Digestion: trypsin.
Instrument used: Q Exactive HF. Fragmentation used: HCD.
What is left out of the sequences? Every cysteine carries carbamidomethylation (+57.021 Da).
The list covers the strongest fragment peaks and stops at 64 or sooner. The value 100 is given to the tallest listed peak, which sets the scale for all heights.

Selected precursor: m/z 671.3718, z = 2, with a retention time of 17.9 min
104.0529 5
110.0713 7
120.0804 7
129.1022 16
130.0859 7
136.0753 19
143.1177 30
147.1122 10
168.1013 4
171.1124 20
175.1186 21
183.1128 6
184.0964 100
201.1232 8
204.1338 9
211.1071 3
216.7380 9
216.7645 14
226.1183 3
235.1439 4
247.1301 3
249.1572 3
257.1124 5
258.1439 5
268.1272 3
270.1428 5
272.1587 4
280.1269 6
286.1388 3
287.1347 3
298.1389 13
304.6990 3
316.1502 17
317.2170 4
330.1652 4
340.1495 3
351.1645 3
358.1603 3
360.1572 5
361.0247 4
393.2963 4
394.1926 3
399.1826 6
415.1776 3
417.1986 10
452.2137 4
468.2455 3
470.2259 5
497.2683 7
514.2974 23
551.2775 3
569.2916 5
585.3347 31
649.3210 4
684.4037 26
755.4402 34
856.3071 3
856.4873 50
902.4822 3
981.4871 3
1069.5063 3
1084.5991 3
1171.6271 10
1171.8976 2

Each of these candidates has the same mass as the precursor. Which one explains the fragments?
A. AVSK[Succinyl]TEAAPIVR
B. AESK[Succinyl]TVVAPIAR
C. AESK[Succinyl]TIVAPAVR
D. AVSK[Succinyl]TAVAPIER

Select D (AVSK[Succinyl]TAVAPIER).

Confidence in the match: probable
Assigned peaks: y1 = 175.12 | y4 = 514.30 | y5 = 585.33 | y6 = 684.40 | y7 = 755.44 | y8 = 856.49 | y9 = 1084.60 | y10 = 1171.63 | b2 = 171.11 | b3 = 258.14 | y2-NH3 = 287.13 | y4-NH3 = 497.27 | b4-H2O = 468.25 | b5-H2O = 569.29 | a2 = 143.12 | internal-TAV = 272.16 | internal-SK[Succinyl]-H2O = 298.14 | internal-SK[Succinyl] = 316.15 | internal-K[Succinyl]T = 330.17 | internal-SK[Succinyl]T = 417.20